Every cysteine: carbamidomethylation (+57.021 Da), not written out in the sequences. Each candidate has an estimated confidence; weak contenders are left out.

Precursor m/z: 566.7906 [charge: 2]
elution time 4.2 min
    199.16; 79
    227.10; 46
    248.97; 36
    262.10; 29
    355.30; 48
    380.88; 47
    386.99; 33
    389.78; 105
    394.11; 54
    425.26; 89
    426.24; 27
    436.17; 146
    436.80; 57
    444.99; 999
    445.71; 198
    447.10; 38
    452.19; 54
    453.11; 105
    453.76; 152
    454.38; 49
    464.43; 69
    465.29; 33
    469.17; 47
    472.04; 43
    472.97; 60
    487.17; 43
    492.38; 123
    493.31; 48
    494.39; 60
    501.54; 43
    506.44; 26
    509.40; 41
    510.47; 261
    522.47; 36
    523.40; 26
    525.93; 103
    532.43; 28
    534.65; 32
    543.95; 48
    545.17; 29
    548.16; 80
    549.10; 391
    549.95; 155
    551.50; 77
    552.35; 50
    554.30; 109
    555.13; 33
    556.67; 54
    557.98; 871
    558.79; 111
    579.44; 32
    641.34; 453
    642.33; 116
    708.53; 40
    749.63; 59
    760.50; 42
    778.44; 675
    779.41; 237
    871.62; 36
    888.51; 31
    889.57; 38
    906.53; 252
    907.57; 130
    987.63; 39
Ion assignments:
mz,ion
262.10,y2
425.26,y3
554.30,y4
641.34,y5
778.44,y6
389.78,y6 2+
906.53,y7
453.76,y7 2+
510.47,y8 2+
355.30,b3
492.38,b4
579.44,b5
708.53,b6
871.62,b7
888.51,y7-H2O
444.99,y7-H2O 2+
199.16,a2
557.98,p-H2O 2+
426.24,y3 isotope
493.31,b4 isotope
555.13,y4 isotope
642.33,y5 isotope
779.41,y6 isotope
907.57,y7 isotope
Likeliest peptide: LLQHSEYSR [very high, 99%]
Matched intensity: 65% | Bond coverage: 7 of 8 | Residues whose order the peaks leave open: S8-R9

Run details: Taxon: Mus musculus. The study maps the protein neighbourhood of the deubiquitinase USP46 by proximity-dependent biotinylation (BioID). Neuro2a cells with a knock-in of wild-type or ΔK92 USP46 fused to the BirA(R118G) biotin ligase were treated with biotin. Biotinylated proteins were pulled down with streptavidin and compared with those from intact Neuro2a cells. Proteolytic enzyme: trypsin. Fragment m/z values are accurate only to about 0.5.